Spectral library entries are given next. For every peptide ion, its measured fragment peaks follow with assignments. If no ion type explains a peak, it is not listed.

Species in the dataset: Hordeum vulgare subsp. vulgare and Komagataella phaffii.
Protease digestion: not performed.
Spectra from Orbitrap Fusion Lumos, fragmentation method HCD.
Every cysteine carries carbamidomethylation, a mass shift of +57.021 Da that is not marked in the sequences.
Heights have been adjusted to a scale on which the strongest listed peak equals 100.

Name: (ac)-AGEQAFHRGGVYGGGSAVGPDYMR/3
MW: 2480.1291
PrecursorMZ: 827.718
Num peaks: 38
101.0710 15 Q immonium
102.0546 19 E immonium
110.0711 18 H immonium
120.0806 12 F immonium
136.0756 36 Y immonium
159.0766 12 int(SA)
171.0774 13 b2
175.1192 22 y1
187.0715 60 int(GE)
213.0864 11 int(PD)
300.1200 26 b3
315.1310 22 int(GEQ)
428.1752 16 b4
469.2242 57 y3
499.2177 29 b5
527.2490 52 b10++
681.3058 36 y5
715.3360 13 b14++
738.3257 100 y6
778.3608 29 b16-H2O++
787.3624 22 b16++
813.8708 14 b17-H2O++
814.3773 19 b17-NH3++
822.8821 18 b17++
837.3952 44 y7
849.9075 32 y17++
908.4313 26 y8
918.4390 38 y18++
918.9396 47 y18++ iso1
991.9714 52 y19++
996.4618 14 b9
1027.4906 67 y20++
1053.4873 18 b10
1083.0050 14 y21-NH3++
1091.5194 38 y21++
1109.5115 25 y11
1166.5258 66 y12
1329.5890 39 y13
ID confidence: high

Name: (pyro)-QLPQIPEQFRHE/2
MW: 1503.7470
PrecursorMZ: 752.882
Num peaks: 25
120.0807 1 F immonium
198.1225 2 int(PQ-CO)
211.1452 1 int(LP)
226.1188 36 int(PQ)
227.1011 1 int(PE)
285.1188 2 y2
294.1798 2 a3
322.1762 3 b3
339.2031 15 int(LPQ)
422.2429 3 a4
441.2157 2 y3
450.2362 13 b4
471.7261 6 y7++
528.2662 4 y8++
535.3244 2 a5
563.3201 2 b5
588.2919 2 y4
640.8262 8 y10++
658.3271 2 int(PEQFR)
716.3492 4 y5
795.3887 3 int(PEQFRH)
845.3907 3 y6
925.4141 4 y7-NH3
942.4436 100 y7
1055.5239 8 y8
ID confidence: high